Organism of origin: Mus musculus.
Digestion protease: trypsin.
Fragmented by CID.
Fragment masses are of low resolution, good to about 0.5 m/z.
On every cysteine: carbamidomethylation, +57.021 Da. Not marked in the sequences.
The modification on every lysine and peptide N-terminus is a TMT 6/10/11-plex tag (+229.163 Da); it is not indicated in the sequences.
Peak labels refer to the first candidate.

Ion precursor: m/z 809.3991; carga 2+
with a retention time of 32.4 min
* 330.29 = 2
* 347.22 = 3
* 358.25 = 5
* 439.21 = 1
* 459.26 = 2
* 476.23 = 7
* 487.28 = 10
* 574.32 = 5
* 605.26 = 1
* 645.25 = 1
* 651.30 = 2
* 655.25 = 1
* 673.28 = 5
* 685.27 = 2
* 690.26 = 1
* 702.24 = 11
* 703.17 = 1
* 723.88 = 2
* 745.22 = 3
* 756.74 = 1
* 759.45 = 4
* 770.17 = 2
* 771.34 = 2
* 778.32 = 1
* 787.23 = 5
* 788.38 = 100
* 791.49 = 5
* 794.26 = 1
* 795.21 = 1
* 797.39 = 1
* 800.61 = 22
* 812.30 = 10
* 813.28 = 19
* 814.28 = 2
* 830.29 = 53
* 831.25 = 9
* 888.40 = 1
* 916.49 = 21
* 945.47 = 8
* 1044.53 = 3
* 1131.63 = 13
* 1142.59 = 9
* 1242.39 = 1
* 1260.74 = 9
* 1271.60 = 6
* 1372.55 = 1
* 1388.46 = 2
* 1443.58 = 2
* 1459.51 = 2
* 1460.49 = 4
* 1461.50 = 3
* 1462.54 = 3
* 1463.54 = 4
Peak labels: 330.29 is a1; 347.22 is y3; 358.25 is b1; 476.23 is y4; 487.28 is b2; 574.32 is b3; 605.26 is y5; 673.28 is b4; 702.24 is y6; 703.17 is y6 isotope; 788.38 is b5; 800.61 is p-H2O++; 813.28 is y7-NH3; 814.28 is y7-NH3 isotope; 830.29 is y7; 831.25 is y7 isotope; 916.49 is b6; 945.47 is y8; 1044.53 is y9; 1131.63 is y10; 1142.59 is b8; 1260.74 is y11; 1271.60 is b9
Rank 1: QESVDQPEETAR
Reliability: high
Not ruled out: none in contention
PTMs: only the fixed ones
Theoretical neutral mass: 1616.7845 Da
Mass error: -0.5 ppm
Share of listed intensity explained: 81%
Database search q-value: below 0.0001
Protein: Spectrin beta chain (Sptbn4, Q8VIE5)
Location: 2248-2259
Neutral mass: 1616.784 Da